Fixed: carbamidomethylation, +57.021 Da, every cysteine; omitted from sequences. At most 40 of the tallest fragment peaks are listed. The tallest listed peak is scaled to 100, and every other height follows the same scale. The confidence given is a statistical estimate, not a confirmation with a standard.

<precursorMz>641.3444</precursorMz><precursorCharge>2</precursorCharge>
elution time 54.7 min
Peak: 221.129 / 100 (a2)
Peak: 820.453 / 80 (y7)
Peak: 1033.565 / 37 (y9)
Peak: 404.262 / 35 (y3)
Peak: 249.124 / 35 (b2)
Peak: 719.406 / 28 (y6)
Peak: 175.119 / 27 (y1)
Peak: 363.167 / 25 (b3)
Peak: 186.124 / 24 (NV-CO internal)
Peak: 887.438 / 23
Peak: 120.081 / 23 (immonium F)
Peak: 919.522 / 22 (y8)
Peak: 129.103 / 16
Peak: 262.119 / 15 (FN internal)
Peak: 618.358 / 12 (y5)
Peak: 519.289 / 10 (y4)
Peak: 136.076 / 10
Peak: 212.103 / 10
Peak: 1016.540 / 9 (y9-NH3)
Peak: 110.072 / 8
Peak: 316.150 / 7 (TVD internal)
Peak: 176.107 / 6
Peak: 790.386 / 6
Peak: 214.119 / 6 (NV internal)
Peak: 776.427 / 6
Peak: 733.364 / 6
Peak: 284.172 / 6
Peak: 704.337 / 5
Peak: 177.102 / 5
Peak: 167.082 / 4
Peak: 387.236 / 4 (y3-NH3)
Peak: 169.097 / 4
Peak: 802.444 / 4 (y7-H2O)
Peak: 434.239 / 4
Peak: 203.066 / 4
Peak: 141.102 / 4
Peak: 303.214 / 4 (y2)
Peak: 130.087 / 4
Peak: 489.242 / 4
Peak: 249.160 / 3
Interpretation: TFNVTTVDTKR, 99%
Modifications: none; Calculated monoisotopic mass: 1280.6725 Da; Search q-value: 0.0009; Termini: one end was not made by the enzyme; Order not shown by the fragments: T1-F2

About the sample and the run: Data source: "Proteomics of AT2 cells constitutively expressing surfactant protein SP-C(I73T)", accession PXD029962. This one is from Mus musculus. Conditions of this sample: strain: C57BL/6J; material: isolated lung alveolar type 2 cells; genotype: wild type (WT/CreERT). Digestion of the proteins employed trypsin. Spectra were recorded on Q Exactive HF using HCD fragmentation.